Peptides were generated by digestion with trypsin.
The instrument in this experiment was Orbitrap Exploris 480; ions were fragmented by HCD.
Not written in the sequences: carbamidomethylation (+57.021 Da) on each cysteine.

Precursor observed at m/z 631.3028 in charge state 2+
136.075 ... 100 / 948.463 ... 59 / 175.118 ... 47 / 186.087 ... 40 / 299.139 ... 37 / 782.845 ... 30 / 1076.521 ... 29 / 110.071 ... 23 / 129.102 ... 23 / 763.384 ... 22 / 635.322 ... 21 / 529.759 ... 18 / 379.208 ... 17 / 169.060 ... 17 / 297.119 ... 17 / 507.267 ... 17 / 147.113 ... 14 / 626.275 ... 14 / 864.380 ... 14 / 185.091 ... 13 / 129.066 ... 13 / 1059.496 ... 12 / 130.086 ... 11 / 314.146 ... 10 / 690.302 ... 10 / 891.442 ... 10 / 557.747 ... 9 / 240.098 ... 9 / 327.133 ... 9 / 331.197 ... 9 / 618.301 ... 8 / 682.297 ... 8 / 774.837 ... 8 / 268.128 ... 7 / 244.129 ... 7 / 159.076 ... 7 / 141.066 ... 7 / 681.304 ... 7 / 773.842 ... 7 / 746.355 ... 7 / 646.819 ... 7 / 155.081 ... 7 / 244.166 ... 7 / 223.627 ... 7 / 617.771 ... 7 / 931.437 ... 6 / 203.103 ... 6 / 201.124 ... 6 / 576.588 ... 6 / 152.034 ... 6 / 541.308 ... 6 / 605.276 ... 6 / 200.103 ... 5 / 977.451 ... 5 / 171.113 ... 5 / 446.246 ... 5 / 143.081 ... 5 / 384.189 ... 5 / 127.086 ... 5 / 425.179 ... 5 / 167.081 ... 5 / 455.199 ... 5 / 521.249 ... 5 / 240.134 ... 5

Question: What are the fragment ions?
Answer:
175.118 → y1
379.208 → y3
507.267 → y4
635.322 → y5
763.384 → y6
891.442 → y7
948.463 → y8
1076.521 → y9
186.087 → b2
314.146 → b3
618.301 → y5-NH3
746.355 → y6-NH3
931.437 → y8-NH3
1059.496 → y9-NH3
169.060 → b2-NH3
297.119 → b3-NH3

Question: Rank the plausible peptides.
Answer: GQQGQQQQGFR (secure, 99%)

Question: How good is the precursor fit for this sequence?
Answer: -3.9 ppm, based on a calculated m/z of 631.3052.

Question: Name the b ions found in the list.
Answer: b2 and b3.

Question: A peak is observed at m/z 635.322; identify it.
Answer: The signal at m/z 635.322 corresponds to y5, namely the last 5 residues (QQGFR), charge 1+.